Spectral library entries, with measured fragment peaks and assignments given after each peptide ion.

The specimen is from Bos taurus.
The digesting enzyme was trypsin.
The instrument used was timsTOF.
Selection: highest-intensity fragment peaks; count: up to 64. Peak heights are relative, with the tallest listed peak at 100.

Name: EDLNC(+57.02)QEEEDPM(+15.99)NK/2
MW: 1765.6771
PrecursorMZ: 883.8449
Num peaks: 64
418.141 16
424.171 7
424.223 7
426.192 7
427.179 13
472.195 12 b4
505.240 47 y4
516.188 7 QEEE internal
526.230 5
547.181 5 C(+57.02)QEE internal
551.222 7
568.320 6
569.267 5
617.242 8
620.265 26 y5
632.232 10 b5
634.235 9
660.832 9
661.224 7
662.214 5
668.829 10
679.242 5
705.768 10
706.269 10
731.293 6 y6-18
742.274 7 b6-18
743.293 6
749.310 51 y6
751.277 6
758.293 5
760.288 27 b6
783.384 12
794.552 6
795.243 8
816.315 6
824.808 7
825.800 12
829.333 6
843.831 5
857.329 7
860.398 5
861.347 6
866.808 7
872.301 8 b7-17
872.327 13
874.431 8
875.335 12 parent-17^2
876.831 14
878.344 23 y7
885.794 12
887.276 6
889.340 12 b7
948.307 6
1007.397 9 y8
1008.402 18
1019.387 12
1034.329 12
1118.433 8 y9-17
1135.447 8 y9
1147.422 17 b9
1296.494 8
1763.842 52
1764.807 74
1766.680 100 parent
Match probability: 0.99

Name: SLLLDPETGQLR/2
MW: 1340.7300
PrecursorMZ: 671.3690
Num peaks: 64
201.127 2
227.175 2 LL internal
269.189 2
298.146 2
314.204 12 b3
314.217 2
327.138 3
342.124 2
342.205 2
343.208 5
382.166 2
405.212 3
411.220 5
427.278 3
428.288 2
429.225 2
440.872 2
484.282 2
489.268 2
496.201 2
504.675 3
511.648 2
513.672 2
513.689 2
514.768 2 y9^2
524.135 2
525.641 4
530.294 2
540.665 2
542.321 8 b5
554.619 2
557.273 2
569.777 3
570.635 2
571.615 2
574.324 12 y5
585.603 2
587.343 3
599.294 2
610.250 3
611.791 2
613.790 3
614.630 2
615.296 2
642.305 2
663.823 3
685.346 2
703.368 8 y6
772.870 2
774.414 7
783.393 4 y7-17
800.419 100 y7
801.352 2
808.338 2
811.493 2
865.408 3
902.434 4
903.459 6
912.440 2
915.446 62 y8
920.422 2
1011.501 2 y9-17
1028.529 41 y9
1141.623 4 y10
Match probability: 0.99

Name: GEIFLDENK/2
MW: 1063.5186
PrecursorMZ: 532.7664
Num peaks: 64
142.443 6
212.103 5
255.129 5
261.154 26 y2
263.010 4
275.796 6
300.137 5
300.153 6 b3
306.746 5
321.057 6
342.763 6
359.122 5
366.729 5
368.211 5
370.776 5
371.043 4
374.256 5
376.187 8 FLD internal
390.202 10 y3
391.198 5
392.781 6
399.105 5
411.135 4
414.759 23
415.719 6
423.266 5
424.182 7
432.770 8
435.165 10
438.724 10
446.709 10
459.756 7
469.063 4
471.187 5
473.197 5
486.112 5
502.264 5
505.224 40 y4
512.107 4
525.124 10
526.128 13
537.209 5
542.098 7
556.139 6
561.318 5
586.233 5
615.164 5
618.310 44 y5
620.254 6
620.316 4
629.301 4
637.169 15
640.172 19
641.155 5
653.124 4
680.355 6
686.176 5
765.371 100 y6
804.252 6
819.426 4
861.425 5 y7-17
878.459 26 y7
879.489 5
951.427 5
Match probability: 0.99

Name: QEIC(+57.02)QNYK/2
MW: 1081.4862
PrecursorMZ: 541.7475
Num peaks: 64
231.111 12
240.099 10 b2-18
258.110 13 b2
288.113 9
292.168 13
308.164 13
310.169 12
310.179 16 y2
353.175 17 b3-18
358.120 15
371.191 11 b3
378.176 8
389.179 10
402.185 17
403.135 12 C(+57.02)QN internal
404.122 10
413.706 16
413.917 8
424.213 16 y3
424.786 8
498.173 9
500.717 13
505.239 9
513.214 25 b4-18
514.192 8 b4-17
522.178 10
523.176 11
530.239 22
531.216 19 b4
532.744 100 parent-18^2
532.832 21
534.265 38 y4-18
535.250 29 y4-17
552.277 36 y4
563.325 8
566.180 9
584.213 9
613.279 19
620.254 10
632.259 10
641.267 12 b5-18
677.278 14
679.287 11
680.278 14
680.311 10
695.281 29 y5-17
712.309 73 y5
713.295 15
722.284 9
727.311 9
751.333 13
755.299 11
756.330 30
790.357 8
807.383 8
809.330 10
809.361 10
825.384 84 y6
836.367 10
918.390 14 b7-18
936.414 10 y7-18
954.430 44 y7
956.385 12
1030.439 33
Match probability: 0.99

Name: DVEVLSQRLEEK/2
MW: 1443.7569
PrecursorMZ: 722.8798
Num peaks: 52
215.102 2 b2
258.142 2 y2-18
276.154 1 y2
316.803 1
326.136 2 b3-18
328.193 1
344.147 6 b3
353.162 1
366.029 1
387.189 1 y3-18
429.814 1
443.207 3 b4
446.720 3
472.711 1
474.718 2
515.792 1
521.815 1
534.642 1
548.725 1
549.656 1
550.643 1
552.812 2
562.256 1
573.610 1
587.699 1
596.652 1
613.747 1
614.313 2
615.836 6 y10^2
616.329 1
622.645 1
629.242 1
665.366 4 y11^2
670.870 1
685.395 1
714.359 1 parent-17^2
739.427 1
743.395 1
802.443 3 y6
857.434 1
873.443 3
889.469 18 y7
1002.557 3 y8
1003.562 4 y8 13C
1101.618 17 y9
1169.608 3 b10
1183.618 1
1213.646 1 y10-17
1230.652 2 y10
1298.651 2 b11
1426.743 3
1444.753 100 parent
Match probability: 0.99

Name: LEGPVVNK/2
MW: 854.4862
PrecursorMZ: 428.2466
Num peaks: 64
215.140 17 a2
223.087 3
226.120 3
226.156 3
243.134 3 b2
247.119 6
254.147 5 GPV internal
261.158 4 y2
269.184 2
278.473 3
284.127 6
286.141 3
294.157 4
301.158 4
308.197 4
319.177 3
325.216 5
325.229 4
326.224 3
334.169 2
340.195 5
347.162 6
347.171 3
351.164 8
351.205 3
353.217 5 GPVV internal
355.193 3
360.221 27 y3
365.183 4
365.195 3
367.187 3
376.709 4
391.226 3
397.639 4
410.240 3 PVVN internal
415.228 4
419.263 3
422.236 5
423.250 3
437.232 4
440.243 3
442.262 3 y4-17
449.211 3
454.221 2
454.268 3
459.290 9 y4
464.246 5
468.278 2
480.203 2
482.258 10
497.265 3
556.340 32 y5
595.360 3
596.338 3 y6-17
596.365 4
613.343 3
613.362 100 y6
613.389 3
615.277 3
642.307 6
659.309 4
707.364 5
724.387 17 y7-18
742.406 59 y7
Match probability: 0.99